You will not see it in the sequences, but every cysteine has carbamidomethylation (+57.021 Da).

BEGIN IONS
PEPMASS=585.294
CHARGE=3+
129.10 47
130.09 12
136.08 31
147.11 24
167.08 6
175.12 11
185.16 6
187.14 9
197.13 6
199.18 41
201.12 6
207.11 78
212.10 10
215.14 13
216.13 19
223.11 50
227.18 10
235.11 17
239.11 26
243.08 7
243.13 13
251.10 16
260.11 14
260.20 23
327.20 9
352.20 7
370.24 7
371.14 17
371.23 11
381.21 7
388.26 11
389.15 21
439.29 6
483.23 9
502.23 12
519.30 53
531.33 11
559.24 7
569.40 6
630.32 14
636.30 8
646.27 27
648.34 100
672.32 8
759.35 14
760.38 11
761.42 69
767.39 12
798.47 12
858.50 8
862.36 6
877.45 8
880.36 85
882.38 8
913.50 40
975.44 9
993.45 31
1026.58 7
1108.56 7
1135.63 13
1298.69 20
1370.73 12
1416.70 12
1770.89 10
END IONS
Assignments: 147.11 = y1 | 260.20 = y2 | 388.26 = y3 | 519.30 = y4 | 648.34 = y5 | 761.42 = y6 | 381.21 = y6++ | 760.38 = y13++ | 235.11 = b2 | 636.30 = b6 | 880.36 = b8 | 993.45 = b9 | 129.10 = y1-H2O | 130.09 = y1-NH3 | 370.24 = y3-H2O | 371.23 = y3-NH3 | 862.36 = b8-H2O | 975.44 = b9-H2O | 207.11 = a2 | 199.18 = internal LL-CO | 215.14 = internal LE-CO | 216.13 = internal SK | 227.18 = internal LL | 243.13 = internal LE | 260.11 = internal MQ | 371.14 = internal EMQ-H2O | 389.15 = internal EMQ | 502.23 = internal LEMQ
Proposed peptides:
1. SFSKGEEDLLEMQIK (99%)
Chemical formula: C76H124N18O27S; Monoisotopic mass: 1752.8604 Da; Share of listed intensity explained: 62%; Bond coverage: 9 of 14; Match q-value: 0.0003; Residues whose order the peaks leave open: S1-F2, S3-E6, E7-D8

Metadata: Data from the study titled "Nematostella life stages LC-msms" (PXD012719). Origin (species): Nematostella vectensis. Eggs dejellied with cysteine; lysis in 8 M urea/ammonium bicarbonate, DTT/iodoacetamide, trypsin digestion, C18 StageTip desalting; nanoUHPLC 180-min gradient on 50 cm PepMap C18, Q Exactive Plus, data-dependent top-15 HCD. Cleaved with trypsin. Charge deconvolution was applied to those fragments whose charge was readable.